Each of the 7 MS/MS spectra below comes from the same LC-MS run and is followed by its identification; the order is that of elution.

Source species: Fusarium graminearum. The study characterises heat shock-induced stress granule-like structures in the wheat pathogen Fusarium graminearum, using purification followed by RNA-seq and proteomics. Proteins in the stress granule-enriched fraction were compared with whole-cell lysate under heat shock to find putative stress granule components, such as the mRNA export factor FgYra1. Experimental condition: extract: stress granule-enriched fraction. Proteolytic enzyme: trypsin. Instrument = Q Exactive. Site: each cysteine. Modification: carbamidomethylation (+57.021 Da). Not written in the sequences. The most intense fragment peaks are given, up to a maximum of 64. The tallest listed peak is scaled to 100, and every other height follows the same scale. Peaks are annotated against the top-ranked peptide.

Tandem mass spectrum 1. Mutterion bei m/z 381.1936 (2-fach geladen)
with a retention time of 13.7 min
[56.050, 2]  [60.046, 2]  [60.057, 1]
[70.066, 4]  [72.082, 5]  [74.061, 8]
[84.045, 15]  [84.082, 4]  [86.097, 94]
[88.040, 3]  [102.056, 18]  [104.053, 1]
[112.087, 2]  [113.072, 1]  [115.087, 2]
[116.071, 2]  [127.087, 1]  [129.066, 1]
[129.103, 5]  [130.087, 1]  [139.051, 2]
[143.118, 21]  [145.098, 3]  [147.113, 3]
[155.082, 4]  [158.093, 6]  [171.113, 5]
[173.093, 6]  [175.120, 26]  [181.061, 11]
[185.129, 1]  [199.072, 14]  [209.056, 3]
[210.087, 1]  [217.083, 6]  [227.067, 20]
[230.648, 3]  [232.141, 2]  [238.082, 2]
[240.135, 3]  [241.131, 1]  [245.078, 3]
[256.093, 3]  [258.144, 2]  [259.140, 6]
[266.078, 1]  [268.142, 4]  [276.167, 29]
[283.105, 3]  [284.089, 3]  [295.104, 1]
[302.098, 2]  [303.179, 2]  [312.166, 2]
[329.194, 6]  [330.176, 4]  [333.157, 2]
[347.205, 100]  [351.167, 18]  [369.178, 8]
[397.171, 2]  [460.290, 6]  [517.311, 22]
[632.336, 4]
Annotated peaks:
ion	m/z
y1 +R	175.120
y2 +T	276.167
y3 +A	347.205
y4 +L	460.290
y4++	230.648
y5 +G	517.311
y6 +D	632.336
b2 +ED	245.078
b3 +G	302.098
y1-NH3	158.093
y2-NH3	259.140
y3-H2O	329.194
y3-NH3	330.176
b2-H2O	227.067
b3-H2O	284.089
b4-H2O	397.171
a1	102.056
a2	217.083
internal GL-CO	143.118
internal AT-CO	145.098
internal AT-H2O	155.082
internal GL	171.113
internal AT	173.093
internal LA	185.129
T immonium	74.061
E-H2O immonium	84.045
L/I immonium	86.097
D immonium	88.040
R-NH3 immonium	112.087
Matches:
- EDGLATR (very strong)
Bond coverage: 6 of 6
Protein's organism: Gibberella zeae

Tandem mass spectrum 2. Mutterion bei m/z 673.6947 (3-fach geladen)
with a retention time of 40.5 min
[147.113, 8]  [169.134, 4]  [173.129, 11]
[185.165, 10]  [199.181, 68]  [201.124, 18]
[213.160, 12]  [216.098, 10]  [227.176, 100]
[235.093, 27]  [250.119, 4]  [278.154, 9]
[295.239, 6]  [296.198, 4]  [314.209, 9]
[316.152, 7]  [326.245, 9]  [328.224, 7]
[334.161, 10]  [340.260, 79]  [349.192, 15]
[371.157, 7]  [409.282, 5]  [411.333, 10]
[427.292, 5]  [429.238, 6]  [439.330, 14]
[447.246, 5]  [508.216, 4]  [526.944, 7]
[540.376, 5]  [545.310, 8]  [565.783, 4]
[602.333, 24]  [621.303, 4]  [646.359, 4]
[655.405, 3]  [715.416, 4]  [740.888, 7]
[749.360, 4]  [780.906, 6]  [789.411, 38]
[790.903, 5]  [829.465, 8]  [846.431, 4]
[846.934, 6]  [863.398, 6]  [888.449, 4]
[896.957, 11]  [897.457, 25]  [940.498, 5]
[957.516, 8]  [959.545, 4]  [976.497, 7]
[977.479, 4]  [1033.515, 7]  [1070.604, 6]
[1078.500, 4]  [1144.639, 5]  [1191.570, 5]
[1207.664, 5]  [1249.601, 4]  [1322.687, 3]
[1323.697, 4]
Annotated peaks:
ion	m/z
y1 +K	147.113
y2 +M	278.154
y3 +A	349.192
y5 +PV	545.310
y6 +G	602.333
y7 +I	715.416
y8 +N	829.465
y9 +Q	957.516
y10 +L	1070.604
y11 +H	1207.664
y12 +D	1322.687
y14++ +SA	740.888
y15++ +P	789.411
y16++ +N	846.431
y17++ +T	896.957
b2 +II	227.176
b3 +T	328.224
y9-NH3	940.498
y15-NH3++	780.906
y17-NH3++	888.449
a2	199.181
internal TN	216.098
internal PSAD	371.157
internal PSADH	508.216
internal PSADHL	621.303
y16++ isotope	846.934
y12 isotope	1323.697
Matches:
- IITNPSADHLQNIGPVAMK (very strong)
Bond coverage: 15 of 18

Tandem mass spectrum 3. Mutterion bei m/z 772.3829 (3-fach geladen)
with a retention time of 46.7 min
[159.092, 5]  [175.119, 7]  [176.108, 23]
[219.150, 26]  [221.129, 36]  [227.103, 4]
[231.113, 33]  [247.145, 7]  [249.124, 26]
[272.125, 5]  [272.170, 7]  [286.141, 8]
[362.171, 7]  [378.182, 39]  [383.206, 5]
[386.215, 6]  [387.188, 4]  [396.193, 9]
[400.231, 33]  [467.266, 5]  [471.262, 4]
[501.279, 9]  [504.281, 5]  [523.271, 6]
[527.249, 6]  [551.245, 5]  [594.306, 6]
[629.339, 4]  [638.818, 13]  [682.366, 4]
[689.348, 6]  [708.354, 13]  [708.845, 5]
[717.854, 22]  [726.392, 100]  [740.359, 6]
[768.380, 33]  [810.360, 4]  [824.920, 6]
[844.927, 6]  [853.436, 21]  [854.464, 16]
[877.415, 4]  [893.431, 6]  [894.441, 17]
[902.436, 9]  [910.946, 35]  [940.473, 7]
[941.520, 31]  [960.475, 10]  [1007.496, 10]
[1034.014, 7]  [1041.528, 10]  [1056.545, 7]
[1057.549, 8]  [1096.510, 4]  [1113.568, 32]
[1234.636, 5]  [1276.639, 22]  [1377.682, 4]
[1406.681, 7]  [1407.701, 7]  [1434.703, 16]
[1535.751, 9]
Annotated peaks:
ion	m/z
y1 +R	175.119
y4 +PGA	400.231
y5 +T	501.279
y6 +Q	629.339
y7 +P	726.392
y9 +SK	941.520
y9++	471.262
y10 +D	1056.545
y11 +G	1113.568
y12 +Y	1276.639
y12++	638.818
y13 +T	1377.682
y13++	689.348
y14 +G	1434.703
y14++	717.854
y15 +T	1535.751
y15++	768.380
y16++ +L	824.920
y17++ +G	853.436
y18++ +D	910.946
y19++ +V	960.475
y20++ +F	1034.014
b2 +FT	249.124
b3 +F	396.193
y4-NH3	383.206
y14-H2O++	708.845
y17-NH3++	844.927
y18-NH3++	902.436
b2-H2O	231.113
b3-H2O	378.182
a2	221.129
internal FV-CO	219.150
internal FV	247.145
internal VDG	272.125
internal DGL	286.141
internal FVD	362.171
internal DGLT	387.188
y10 isotope	1057.549
Matches:
- FTFVDGLTGTYGDSKPQTPGAR (very strong)
Bond coverage: 17 of 21
Protein's organism: Gibberella zeae

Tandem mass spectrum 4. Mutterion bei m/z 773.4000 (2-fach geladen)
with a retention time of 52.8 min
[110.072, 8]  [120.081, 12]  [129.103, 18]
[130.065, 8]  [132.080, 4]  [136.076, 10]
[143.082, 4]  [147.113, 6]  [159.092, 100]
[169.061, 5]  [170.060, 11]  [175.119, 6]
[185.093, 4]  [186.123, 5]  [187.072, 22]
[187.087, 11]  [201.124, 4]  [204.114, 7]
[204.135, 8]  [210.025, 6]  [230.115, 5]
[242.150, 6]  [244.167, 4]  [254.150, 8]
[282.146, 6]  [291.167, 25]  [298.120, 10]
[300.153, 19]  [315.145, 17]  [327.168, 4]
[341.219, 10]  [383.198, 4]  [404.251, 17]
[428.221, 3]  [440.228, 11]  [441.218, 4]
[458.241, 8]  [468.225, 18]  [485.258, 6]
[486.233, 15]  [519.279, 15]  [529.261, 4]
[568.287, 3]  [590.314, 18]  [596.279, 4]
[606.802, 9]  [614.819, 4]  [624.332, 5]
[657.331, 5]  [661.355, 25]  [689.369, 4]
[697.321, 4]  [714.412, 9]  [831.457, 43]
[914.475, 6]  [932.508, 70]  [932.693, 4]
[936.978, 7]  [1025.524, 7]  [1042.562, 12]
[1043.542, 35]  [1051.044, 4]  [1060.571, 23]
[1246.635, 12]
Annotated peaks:
ion	m/z
y1 +K	147.113
y2 +G	204.135
y3 +S	291.167
y4 +L	404.251
y5 +D	519.279
y6 +A	590.314
y7 +A	661.355
y9 +GL	831.457
y10 +T	932.508
y11 +Q	1060.571
y12 +W	1246.635
b2 +EG	187.072
b3 +L	300.153
b4 +W	486.233
y1-H2O	129.103
y2-H2O	186.123
y10-NH3++	458.241
y11-H2O	1042.562
y11-NH3	1043.542
y12-H2O++	614.819
b2-H2O	169.061
b3-H2O	282.146
b4-H2O	468.225
b5-H2O	596.279
internal AA	143.082
internal LS	201.124
internal QT	230.115
internal GLA	242.150
internal WQ	315.145
W immonium	159.092
Matches:
- EGLWQTGLAADLSGK (very strong)
Bond coverage: 12 of 14

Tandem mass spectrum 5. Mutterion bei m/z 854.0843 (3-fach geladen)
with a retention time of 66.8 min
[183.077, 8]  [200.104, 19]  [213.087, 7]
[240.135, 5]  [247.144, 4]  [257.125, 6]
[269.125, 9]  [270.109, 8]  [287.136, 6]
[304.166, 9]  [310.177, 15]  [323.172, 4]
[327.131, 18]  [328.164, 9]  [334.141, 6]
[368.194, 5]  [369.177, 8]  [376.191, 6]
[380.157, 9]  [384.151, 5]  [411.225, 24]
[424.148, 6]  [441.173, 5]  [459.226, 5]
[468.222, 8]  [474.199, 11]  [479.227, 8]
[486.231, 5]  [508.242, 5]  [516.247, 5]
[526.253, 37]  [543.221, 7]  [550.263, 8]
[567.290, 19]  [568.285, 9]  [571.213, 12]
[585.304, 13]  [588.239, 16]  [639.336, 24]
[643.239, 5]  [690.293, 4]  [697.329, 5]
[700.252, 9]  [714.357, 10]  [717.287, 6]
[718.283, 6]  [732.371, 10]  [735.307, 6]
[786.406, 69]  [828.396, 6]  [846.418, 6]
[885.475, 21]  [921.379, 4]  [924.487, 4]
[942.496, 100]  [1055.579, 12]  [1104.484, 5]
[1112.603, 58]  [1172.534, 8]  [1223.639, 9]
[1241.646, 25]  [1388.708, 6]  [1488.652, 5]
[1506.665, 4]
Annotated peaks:
ion	m/z
y2 +YK	310.177
y3 +T	411.225
y4 +D	526.253
y5 +I	639.336
y6 +F	786.406
y7 +V	885.475
y8 +G	942.496
y9 +L	1055.579
y10 +G	1112.603
y11 +E	1241.646
y12 +F	1388.708
b2 +AQ	200.104
b3 +Q	328.164
b5 +GT	486.231
b6 +V	585.304
b7 +F	732.371
b9 +GG	846.418
b12 +PDN	1172.534
y4-H2O	508.242
y8-H2O	924.487
y11-H2O	1223.639
b2-NH3	183.077
b5-H2O	468.222
b6-H2O	567.290
b7-H2O	714.357
b9-H2O	828.396
b15-NH3	1488.652
internal PD	213.087
internal VF	247.144
internal QQ	257.125
internal QGT-H2O	269.125
internal GPD	270.109
internal QGT	287.136
internal VFG	304.166
internal PDN	327.131
internal FEG	334.141
internal FID	376.191
internal GPDN	384.151
internal PDNF	474.199
Matches:
- AQQGTVFGGPDNFEGLGVFIDTYK (very strong)
Bond coverage: 17 of 23
Protein's organism: Gibberella zeae

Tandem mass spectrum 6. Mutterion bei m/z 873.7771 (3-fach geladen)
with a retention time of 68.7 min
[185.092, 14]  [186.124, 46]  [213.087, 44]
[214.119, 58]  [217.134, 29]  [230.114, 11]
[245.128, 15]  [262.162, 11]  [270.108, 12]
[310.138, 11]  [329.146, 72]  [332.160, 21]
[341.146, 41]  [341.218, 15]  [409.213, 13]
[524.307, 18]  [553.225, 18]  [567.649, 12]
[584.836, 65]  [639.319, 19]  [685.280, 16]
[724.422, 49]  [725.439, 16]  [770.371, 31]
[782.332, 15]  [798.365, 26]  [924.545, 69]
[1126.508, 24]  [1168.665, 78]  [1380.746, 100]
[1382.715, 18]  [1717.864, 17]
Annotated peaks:
ion	m/z
y4	524.307
y6 +SI	724.422
y8 +SI	924.545
y10 +PF	1168.665
y10++	584.836
y12 +PD	1380.746
b2 +NV	214.119
b3 +D	329.146
b11	1126.508
a2	186.124
internal PD-CO	185.092
internal PD	213.087
internal PF-CO	217.134
internal QT	230.114
internal PF	245.128
internal PDP	310.138
internal PFS	332.160
internal PDQ	341.146
Matches:
- NVDIPDQTEGGLPDPFSISIYTLK (strong)
Bond coverage: 8 of 23

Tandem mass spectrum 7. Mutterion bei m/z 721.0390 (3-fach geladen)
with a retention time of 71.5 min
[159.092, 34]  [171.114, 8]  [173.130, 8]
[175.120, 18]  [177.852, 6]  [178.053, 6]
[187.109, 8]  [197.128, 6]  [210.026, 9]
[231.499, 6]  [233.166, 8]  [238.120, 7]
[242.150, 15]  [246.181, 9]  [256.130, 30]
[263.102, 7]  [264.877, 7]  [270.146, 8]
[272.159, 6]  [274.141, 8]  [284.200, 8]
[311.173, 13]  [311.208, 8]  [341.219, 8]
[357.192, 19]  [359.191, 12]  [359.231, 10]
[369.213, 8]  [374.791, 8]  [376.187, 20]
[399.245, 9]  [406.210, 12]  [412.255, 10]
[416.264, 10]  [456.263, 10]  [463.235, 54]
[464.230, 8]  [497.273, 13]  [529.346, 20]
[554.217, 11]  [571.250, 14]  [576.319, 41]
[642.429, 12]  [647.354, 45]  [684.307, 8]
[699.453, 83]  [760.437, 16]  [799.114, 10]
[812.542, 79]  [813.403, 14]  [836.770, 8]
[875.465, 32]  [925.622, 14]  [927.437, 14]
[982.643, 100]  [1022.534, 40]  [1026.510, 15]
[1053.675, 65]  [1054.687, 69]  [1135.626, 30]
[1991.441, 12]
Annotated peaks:
ion	m/z
y2 +VK	246.181
y3 +C	406.210
y4 +G	463.235
y5 +I	576.319
y6 +A	647.354
y7 +L	760.437
y8 +D	875.465
y9 +F	1022.534
y10 +L	1135.626
b2 +VA	171.114
b3 +W	357.192
b4 +V	456.263
b8	813.403
b9 +N	927.437
b10 +V	1026.510
internal AIG	242.150
internal LFD	376.187
W immonium	159.092
Matches:
- VAWVGDANNVLFDLAIGCVK (very strong)
Bond coverage: 14 of 19
Protein's organism: Gibberella zeae